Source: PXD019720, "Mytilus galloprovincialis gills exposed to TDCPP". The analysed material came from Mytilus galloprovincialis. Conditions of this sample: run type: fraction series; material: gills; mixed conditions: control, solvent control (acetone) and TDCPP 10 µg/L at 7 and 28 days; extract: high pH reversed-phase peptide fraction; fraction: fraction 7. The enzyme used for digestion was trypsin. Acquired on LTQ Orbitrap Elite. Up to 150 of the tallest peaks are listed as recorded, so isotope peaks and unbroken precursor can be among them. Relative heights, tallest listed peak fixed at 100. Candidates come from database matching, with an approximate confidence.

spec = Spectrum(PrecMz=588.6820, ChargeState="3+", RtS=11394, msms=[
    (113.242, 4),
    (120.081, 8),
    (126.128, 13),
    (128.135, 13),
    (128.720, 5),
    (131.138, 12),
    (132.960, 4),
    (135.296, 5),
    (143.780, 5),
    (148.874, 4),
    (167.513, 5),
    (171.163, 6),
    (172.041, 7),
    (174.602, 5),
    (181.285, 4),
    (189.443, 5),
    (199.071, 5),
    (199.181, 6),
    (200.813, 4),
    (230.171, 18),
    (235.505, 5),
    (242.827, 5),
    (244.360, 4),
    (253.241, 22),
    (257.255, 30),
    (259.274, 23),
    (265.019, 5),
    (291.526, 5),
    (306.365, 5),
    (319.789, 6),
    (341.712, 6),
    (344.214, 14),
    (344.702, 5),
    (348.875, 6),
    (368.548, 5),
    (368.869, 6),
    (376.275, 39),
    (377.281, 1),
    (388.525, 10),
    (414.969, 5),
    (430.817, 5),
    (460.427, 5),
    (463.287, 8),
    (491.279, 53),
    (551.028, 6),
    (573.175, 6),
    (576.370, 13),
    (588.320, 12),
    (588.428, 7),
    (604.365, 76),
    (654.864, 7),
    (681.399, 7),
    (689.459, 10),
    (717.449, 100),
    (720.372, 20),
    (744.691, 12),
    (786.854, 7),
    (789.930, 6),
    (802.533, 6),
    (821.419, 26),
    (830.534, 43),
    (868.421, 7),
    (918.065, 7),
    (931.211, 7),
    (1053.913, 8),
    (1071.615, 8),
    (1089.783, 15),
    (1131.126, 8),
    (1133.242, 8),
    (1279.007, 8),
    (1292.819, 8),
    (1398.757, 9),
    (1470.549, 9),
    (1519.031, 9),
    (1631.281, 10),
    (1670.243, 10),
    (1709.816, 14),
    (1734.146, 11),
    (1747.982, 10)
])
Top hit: (tmt)-NFILLLTDNDK(tmt), 99%
Mods: a TMT 6/10/11-plex tag on the N-terminus and a TMT 6/10/11-plex tag on K11
Formula: C75[13C]8H136N16[15N]2O23
Precursor mass error: +0.4 ppm
Share of listed intensity explained: 50%
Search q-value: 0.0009
Species: Mytilus galloprovincialis
Neutral mass: 1763.024 Da
Residues the ladder does not order: D8-D10
Interpreted peaks: 376.275 is y1, 720.372 is y4, 821.419 is y5, 344.214 is b1, 491.279 is b2, 604.365 is b3, 717.449 is b4, 830.534 is b5, 463.287 is a2, 576.370 is a3, 689.459 is a4, 802.533 is a5, 120.081 is imm. F, 230.171 is whole tag, 126.128 is tag reporter, 128.135 is tag reporter, 131.138 is tag reporter, 377.281 is y1 iso1